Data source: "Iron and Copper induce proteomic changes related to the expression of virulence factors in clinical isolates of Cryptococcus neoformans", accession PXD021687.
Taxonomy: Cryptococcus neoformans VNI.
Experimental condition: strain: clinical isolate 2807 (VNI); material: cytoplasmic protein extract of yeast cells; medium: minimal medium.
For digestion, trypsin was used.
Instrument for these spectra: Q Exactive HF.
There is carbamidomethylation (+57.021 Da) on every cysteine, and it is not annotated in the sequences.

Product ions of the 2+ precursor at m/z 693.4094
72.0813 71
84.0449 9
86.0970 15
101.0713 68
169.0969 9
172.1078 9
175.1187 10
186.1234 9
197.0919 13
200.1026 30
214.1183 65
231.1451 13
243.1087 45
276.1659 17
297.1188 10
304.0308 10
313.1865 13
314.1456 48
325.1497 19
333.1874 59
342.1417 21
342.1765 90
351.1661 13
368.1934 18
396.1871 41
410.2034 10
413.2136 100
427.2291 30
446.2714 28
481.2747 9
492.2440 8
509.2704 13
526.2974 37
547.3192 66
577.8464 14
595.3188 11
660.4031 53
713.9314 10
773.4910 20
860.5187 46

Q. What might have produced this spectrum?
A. VNQAISLLTIGTR
Est. probability: 99%
Other possibilities: -

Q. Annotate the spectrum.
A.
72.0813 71 immonium V
84.0449 9 immonium Q-NH3
86.0970 15 immonium L/I
101.0713 68 immonium Q
169.0969 9 ?
172.1078 9 int(QA-CO)
175.1187 10 y1
186.1234 9 a2
197.0919 13 b2-NH3
200.1026 30 int(QA)
214.1183 65 b2
231.1451 13 ?
243.1087 45 int(NQ)
276.1659 17 y2
297.1188 10 ?
304.0308 10 ?
313.1865 13 int(QAI)
314.1456 48 int(NQA)
325.1497 19 b3-NH3
333.1874 59 y3
342.1417 21 ?
342.1765 90 b3
351.1661 13 ?
368.1934 18 ?
396.1871 41 b4-NH3
410.2034 10 ?
413.2136 100 b4
427.2291 30 int(NQAI)
446.2714 28 y4
481.2747 9 ?
492.2440 8 ?
509.2704 13 b5-NH3
526.2974 37 b5
547.3192 66 y5
577.8464 14 y11-H2O++
595.3188 11 b6-H2O
660.4031 53 y6
713.9314 10 ?
773.4910 20 y7
860.5187 46 y8